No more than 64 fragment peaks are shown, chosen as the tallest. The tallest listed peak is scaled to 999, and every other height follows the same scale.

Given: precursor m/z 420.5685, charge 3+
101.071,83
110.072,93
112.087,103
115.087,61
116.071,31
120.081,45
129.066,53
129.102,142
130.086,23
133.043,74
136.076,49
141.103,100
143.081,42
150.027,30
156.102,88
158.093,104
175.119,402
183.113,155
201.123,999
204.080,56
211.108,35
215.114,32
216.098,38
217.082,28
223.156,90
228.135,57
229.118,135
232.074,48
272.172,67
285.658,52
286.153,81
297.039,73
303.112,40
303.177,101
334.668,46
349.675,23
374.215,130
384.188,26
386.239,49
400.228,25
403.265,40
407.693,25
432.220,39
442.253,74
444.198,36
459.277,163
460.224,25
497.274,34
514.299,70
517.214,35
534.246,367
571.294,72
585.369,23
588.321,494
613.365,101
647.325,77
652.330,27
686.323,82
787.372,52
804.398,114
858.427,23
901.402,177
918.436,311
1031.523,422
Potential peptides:
1. KSGIQVIC[Carbamidomethyl]AAGR (confidence 99%)
Modifications: carbamidomethylation on C8
Molecular formula: C52H94N18O16S
Monoisotopic mass: 1258.6816 Da
Intensity explained: 28%
Bond coverage: 7 of 11
Protein match: Uridylate kinase (FUT82_03945, A0A0B7GRS4)
Observed mass: 1258.684 Da
Order taken from the database: K1-I4, A10-G11
Peak annotations:
101.071: imm Q
112.087: imm R-NH3
133.043: imm C(cam)
158.093: y1-NH3+
175.119: y1+
215.114: y2-NH3+
286.153: y3-NH3+
303.112: C[Carbamidomethyl]AA internal
303.177: y3+
374.215: y4+
386.239: b4+
497.274: b5-NH3+
514.299: b5+
517.214: y5-NH3+
534.246: y5+
585.369: a6+
613.365: b6+
647.325: y6+

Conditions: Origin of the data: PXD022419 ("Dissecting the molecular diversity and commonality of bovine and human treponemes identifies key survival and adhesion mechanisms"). Sample conditions: material: cell pellet. Digestion enzyme: trypsin. Instrument used: Q Exactive.